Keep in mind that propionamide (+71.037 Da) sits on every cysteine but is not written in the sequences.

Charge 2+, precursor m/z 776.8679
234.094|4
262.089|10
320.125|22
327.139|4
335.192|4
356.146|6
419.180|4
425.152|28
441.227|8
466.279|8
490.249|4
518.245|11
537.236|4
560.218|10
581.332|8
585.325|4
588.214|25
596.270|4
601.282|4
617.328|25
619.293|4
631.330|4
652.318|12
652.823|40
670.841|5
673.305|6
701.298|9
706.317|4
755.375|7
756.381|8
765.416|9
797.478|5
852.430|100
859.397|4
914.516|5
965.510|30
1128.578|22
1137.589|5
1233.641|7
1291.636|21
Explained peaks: a2 at 234.094; b2 at 262.089; y3 at 335.192; b3 at 425.152; int(PCFV) at 518.245; a4 at 560.218; y5 at 581.332; b4 at 588.214; int(PCFVT) at 619.293; a5 at 673.305; b5 at 701.298; y6 at 755.375; y7 at 852.430; y8 at 965.510; y9 at 1128.578; y10 at 1291.636
Assignment: SCYYLPCFVTSK
Match probability: 0.99
PTMs: only the fixed ones
Calculated mass: 1551.7102 Da
Error: +7.1 ppm
From protein: Metalloproteinase inhibitor 3 (TIMP3, P35625)
Species: Homo sapiens
Observed mass: 1551.721 Da

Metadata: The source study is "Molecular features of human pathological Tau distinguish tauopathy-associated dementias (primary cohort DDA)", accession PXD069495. Species: Homo sapiens. Experimental condition: material: cerebral cortex; clinical group: Alzheimer disease; extract: sarkosyl-insoluble fraction. Proteins were subjected to digestion with trypsin. The instrument was timsTOF Pro.